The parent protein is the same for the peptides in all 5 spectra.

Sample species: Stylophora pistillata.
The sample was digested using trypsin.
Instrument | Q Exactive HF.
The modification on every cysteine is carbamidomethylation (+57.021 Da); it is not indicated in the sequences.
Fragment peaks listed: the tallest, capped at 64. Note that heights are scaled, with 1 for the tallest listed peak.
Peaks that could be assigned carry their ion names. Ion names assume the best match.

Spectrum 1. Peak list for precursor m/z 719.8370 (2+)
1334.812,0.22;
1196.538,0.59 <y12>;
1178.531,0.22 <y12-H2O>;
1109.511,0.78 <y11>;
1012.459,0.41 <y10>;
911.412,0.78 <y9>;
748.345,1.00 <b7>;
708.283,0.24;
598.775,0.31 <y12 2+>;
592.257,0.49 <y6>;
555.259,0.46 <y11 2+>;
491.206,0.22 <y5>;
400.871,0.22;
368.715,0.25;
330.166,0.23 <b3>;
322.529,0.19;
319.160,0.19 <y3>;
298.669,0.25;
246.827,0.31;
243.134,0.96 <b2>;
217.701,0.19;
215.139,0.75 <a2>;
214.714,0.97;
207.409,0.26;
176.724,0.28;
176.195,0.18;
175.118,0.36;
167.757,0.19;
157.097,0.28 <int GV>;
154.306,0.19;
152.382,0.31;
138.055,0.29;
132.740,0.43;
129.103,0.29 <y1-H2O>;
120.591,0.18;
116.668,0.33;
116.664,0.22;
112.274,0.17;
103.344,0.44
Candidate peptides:
1) LESPTYGVTDGN[Deamidated]GK	very likely

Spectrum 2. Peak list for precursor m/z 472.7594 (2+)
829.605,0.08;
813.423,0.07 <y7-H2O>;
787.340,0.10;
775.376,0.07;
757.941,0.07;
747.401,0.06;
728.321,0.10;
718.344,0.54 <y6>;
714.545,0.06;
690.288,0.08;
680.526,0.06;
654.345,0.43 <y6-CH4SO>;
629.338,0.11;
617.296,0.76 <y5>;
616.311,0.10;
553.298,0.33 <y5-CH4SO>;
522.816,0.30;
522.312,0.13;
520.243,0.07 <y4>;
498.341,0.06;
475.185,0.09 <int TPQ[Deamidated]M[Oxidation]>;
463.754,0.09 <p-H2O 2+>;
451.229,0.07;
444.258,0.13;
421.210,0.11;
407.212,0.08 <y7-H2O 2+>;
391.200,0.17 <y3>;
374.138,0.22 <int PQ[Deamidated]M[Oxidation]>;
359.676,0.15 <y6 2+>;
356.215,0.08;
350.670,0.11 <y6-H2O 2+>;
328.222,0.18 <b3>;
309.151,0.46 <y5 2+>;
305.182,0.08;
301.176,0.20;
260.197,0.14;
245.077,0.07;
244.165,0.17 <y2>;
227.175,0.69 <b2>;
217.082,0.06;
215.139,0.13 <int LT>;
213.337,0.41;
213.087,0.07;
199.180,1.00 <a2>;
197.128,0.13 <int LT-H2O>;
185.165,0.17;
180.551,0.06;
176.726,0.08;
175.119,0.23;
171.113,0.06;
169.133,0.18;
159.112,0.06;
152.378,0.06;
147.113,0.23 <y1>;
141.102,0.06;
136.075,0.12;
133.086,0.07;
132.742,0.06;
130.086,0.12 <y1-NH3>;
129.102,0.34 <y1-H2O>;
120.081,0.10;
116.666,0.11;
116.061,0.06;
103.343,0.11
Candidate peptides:
1) LLTPQ[Deamidated]M[Oxidation]PK	near certain

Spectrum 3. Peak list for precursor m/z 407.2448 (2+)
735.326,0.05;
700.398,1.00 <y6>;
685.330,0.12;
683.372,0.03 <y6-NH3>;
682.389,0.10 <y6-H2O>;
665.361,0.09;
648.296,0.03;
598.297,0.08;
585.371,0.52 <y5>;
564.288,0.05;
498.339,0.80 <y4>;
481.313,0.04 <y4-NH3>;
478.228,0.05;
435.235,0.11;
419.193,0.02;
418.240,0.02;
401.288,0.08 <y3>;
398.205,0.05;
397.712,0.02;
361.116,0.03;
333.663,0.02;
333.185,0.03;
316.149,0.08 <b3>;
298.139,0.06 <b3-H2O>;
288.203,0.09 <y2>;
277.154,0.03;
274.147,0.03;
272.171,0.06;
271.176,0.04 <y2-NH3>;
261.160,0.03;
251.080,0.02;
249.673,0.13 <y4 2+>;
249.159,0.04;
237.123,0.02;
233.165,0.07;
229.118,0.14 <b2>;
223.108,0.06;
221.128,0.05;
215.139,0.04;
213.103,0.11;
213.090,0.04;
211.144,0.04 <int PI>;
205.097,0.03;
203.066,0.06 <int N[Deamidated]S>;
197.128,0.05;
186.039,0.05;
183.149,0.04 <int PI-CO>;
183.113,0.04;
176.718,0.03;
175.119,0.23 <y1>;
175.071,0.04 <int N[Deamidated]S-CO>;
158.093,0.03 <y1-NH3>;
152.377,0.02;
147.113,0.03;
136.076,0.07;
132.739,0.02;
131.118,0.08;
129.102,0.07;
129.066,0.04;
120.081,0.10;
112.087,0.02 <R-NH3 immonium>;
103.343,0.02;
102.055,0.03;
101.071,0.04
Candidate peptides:
1) LN[Deamidated]SPILR	near certain

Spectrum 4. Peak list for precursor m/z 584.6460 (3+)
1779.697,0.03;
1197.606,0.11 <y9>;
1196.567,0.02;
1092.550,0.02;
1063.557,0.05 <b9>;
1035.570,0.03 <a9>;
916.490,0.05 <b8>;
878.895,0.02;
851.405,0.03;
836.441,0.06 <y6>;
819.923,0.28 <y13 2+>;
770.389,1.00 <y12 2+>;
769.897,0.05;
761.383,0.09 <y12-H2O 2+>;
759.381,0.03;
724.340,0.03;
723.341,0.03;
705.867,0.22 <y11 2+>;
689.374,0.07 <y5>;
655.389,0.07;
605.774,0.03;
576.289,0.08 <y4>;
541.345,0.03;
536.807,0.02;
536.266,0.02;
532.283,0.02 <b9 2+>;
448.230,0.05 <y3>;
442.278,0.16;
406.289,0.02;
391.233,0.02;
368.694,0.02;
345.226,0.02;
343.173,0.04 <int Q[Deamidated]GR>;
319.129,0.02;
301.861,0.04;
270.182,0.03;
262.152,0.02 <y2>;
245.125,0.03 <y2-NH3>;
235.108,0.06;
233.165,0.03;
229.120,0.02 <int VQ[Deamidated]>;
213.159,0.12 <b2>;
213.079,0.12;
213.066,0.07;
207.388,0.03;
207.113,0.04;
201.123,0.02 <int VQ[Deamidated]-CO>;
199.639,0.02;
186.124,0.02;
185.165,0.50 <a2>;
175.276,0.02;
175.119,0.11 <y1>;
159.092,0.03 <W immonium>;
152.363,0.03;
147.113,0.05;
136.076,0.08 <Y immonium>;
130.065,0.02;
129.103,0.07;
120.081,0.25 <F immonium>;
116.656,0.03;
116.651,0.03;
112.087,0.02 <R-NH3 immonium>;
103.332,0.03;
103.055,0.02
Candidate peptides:
1) LVQ[Deamidated]GRPTYFLQWSR	near certain

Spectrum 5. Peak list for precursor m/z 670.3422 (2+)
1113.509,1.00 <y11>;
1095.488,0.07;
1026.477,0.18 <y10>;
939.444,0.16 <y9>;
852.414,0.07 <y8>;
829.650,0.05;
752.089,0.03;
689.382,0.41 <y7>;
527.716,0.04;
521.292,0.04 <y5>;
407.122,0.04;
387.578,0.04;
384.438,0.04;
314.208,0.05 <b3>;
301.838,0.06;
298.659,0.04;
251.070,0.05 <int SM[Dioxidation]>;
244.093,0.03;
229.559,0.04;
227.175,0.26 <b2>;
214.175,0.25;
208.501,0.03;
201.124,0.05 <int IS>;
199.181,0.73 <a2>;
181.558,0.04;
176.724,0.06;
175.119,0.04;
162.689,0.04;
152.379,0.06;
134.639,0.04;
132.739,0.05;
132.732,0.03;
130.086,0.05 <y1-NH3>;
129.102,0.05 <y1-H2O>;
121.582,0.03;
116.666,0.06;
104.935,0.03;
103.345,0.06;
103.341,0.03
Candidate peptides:
1) LISSSM[Dioxidation]PATTATK	very likely

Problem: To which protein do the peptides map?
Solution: MAM and LDL-receptor class A domain-containing protein 1 (MALRD1, A0A2B4S394).